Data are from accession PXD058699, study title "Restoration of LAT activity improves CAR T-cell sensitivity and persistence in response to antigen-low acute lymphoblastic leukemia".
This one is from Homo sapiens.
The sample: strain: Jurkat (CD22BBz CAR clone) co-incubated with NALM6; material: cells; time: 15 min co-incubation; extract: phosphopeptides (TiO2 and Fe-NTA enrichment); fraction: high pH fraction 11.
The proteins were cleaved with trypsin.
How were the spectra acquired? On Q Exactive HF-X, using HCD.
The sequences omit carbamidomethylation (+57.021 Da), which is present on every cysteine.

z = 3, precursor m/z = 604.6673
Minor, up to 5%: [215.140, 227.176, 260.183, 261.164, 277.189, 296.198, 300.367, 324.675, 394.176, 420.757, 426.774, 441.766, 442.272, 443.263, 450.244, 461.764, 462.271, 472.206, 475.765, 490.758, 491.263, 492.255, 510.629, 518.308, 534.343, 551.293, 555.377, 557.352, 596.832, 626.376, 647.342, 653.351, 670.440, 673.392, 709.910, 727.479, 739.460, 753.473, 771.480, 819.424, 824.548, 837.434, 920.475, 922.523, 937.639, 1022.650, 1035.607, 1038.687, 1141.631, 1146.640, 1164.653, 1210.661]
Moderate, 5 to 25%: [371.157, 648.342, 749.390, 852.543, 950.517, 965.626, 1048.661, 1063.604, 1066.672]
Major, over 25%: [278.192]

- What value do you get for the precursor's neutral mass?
  Neutral mass: 1810.980 Da; formula: (m/z − 1.00728) × 3.

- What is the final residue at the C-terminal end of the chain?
  Arginine (R)

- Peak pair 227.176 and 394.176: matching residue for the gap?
  They sit 167.000 apart, and that matches serine (S) with phosphorylation (residue mass 166.998).

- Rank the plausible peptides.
  1) LLS[+79.9663]PR[+6.0201]PSLLTPTGDPR[+6.0201] (99%)

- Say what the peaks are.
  {"y2": 278.192, "y6": 648.342, "internal PTGD": 371.157, "b8": 950.517, "b8-H3PO4": 852.543, "b9-H3PO4": 965.626, "b10-H3PO4": 1066.672, "b9": 1063.604, "y7": 749.390, "y6^2": 324.675, "y2-NH3": 261.164, "b7": 837.434, "b10-H2O": 1146.640, "y5": 551.293, "y13^2": 709.910, "b5": 653.351, "y2-H2O": 260.183, "internal PR[+6.0201]PSLL": 670.440, "b2": 227.176, "b7-H2O": 819.424, "b7-H3PO4": 739.460, "y11-H2O": 1141.631, "b3-H3PO4": 296.198, "b8-H3PO4^2": 426.774, "b8^2": 475.765, "internal PR[+6.0201]PSL": 557.352, "internal LT": 215.140, "a9": 1035.607, "b3": 394.176, "a8": 922.523, "b10": 1164.653, "y4": 450.244, "b5-H3PO4": 555.377}

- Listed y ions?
  y2, y4, y5, y6, y7 and y13.